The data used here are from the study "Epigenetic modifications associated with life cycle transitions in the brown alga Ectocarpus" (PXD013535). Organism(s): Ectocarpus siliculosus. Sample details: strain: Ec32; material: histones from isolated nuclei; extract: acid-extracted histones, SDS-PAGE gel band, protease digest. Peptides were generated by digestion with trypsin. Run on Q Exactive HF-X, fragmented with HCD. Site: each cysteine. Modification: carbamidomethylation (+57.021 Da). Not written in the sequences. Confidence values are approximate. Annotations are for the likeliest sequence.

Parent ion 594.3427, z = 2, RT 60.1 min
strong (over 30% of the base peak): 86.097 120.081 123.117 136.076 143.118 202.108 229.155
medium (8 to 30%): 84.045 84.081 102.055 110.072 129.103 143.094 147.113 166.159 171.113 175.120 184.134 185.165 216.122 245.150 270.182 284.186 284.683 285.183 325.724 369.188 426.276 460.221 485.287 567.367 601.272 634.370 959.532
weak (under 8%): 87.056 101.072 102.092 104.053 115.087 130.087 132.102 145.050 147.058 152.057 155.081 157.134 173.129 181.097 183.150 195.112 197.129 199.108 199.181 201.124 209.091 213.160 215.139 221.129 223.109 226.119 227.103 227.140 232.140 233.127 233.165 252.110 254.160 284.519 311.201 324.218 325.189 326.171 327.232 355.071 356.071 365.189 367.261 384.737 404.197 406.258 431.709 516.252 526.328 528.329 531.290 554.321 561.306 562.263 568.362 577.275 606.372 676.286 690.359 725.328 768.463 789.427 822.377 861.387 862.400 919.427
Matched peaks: immonium L/I (86.097) | y2 (229.155) | a2 (143.118) | b2 (171.113) | immonium E (102.055) | immonium H (110.072) | b9 (959.532) | immonium E-18 (84.045) | b6 (634.370) | b3 (270.182) | y1 (132.102) | int(PVE) (326.171) | y5 (554.321) | a6 (606.372) | immonium N (87.056)
Top hit: GIVLNHPVEPL (90%)
Elemental formula: C55H90N14O15 | Monoisotopic mass: 1186.6710 Da | Intensity explained: 29% | Protein: Uncharacterized protein (Esi_0346_0014, D7FYK3) | Termini: one end was not made by the enzyme | Stretches of unproven order: G1-I2, L4-H6, P7-E9